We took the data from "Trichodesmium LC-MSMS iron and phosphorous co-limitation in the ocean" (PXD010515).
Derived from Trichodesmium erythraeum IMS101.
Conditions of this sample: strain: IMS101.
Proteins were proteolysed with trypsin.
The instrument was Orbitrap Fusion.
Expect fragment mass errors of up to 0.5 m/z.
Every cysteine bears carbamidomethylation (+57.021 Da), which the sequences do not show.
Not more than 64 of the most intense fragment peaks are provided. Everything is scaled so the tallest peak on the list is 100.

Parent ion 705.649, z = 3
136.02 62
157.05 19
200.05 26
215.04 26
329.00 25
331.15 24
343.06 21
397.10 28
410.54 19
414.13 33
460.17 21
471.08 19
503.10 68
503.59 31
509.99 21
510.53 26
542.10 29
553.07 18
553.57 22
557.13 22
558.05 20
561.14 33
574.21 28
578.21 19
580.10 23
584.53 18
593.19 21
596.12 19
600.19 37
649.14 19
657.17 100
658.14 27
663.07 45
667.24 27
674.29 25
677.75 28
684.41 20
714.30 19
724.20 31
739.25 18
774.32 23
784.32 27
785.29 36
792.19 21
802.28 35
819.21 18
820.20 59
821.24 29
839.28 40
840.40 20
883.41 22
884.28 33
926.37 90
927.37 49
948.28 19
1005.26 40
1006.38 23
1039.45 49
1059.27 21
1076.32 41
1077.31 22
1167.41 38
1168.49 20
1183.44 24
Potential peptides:
* HQM(+15.99)EDYQGAISDYTEAIK (0.99)
Molecular formula: C90H135N23O34S
Species: Trichodesmium erythraeum
Neutral mass: 2113.925 Da
Residues the ladder does not order: H1-E4, A16-K18
Labelled peaks: y3 (331.15), y4 (460.17), y5 (561.14), y6 (724.20), y7 (839.28), y8 (926.37), y9 (1039.45), y11 (1167.41), y11++ (584.53), b4 (542.10), b5 (657.17), b5++ (329.00), b6 (820.20), b6++ (410.54), b7 (948.28), b8 (1005.26), b8++ (503.10), b9 (1076.32), b9-NH3 (1059.27), b14-H2O++ (819.21), a6 (792.19), Y immonium (136.02), b5 iso1 (658.14), b6 iso1 (821.24), y7 iso1 (840.40), y8 iso1 (927.37), b8 iso1 (1006.38), b9 iso1 (1077.31), y11 iso1 (1168.49)